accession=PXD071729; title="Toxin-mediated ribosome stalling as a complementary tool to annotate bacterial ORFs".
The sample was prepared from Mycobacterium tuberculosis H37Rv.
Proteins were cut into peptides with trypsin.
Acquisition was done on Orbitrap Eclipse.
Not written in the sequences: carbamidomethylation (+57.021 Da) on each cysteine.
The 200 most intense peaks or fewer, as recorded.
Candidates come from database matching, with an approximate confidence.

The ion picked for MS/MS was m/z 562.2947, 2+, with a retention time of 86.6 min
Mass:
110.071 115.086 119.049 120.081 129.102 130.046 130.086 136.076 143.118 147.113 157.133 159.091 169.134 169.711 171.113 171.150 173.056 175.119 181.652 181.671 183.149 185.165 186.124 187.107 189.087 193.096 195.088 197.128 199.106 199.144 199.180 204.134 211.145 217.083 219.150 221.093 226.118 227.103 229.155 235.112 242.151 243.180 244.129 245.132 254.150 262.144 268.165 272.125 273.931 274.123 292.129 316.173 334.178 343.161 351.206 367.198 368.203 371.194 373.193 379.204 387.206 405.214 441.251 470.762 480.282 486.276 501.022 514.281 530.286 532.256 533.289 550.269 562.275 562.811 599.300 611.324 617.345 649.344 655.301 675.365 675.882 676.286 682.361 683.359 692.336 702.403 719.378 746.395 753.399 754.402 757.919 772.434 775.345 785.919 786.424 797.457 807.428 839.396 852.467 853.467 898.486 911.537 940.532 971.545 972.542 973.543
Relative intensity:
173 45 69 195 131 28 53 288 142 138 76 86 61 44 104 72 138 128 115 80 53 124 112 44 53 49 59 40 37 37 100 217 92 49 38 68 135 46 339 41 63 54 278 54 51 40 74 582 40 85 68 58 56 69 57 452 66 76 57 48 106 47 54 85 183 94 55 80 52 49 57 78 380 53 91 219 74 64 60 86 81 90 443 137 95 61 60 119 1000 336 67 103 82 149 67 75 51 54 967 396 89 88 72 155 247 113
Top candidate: DGVVAAMLYGK [99%]
Chemical formula: C50H82N12O15S; Theoretical neutral mass: 1122.5743 Da; Intensity explained: 54%; Source protein: Uncharacterized protein Rv2067c (Rv2067c, P9WLL9); Taxon: Mycobacterium tuberculosis; Observed mass: 1122.575 Da; Order not fixed by the main ion series: D1-G2
What each peak is: 129.102 y(1)-H2O; 130.086 y(1)-NH3; 136.076 imm Y; 143.118 internal VA-CO; 147.113 y(1); 171.113 internal VA; 171.150 internal VV-CO; 173.056 b(2); 186.124 y(2)-H2O; 187.107 y(2)-NH3; 193.096 internal YG-CO; 199.144 internal VV; 204.134 y(2); 221.093 internal YG; 242.151 internal VAA; 244.129 a(3); 245.132 internal ML; 272.125 b(3); 274.123 internal AAM; 316.173 internal AML; 334.178 internal LYG; 367.198 y(3); 368.203 y(3) isotope; 371.194 b(4); 373.193 internal VAAM; 387.206 internal AAML; 480.282 y(4); 611.324 y(5); 682.361 y(6); 683.359 y(6) isotope; 753.399 y(7); 754.402 y(7) isotope; 852.467 y(8); 853.467 y(8) isotope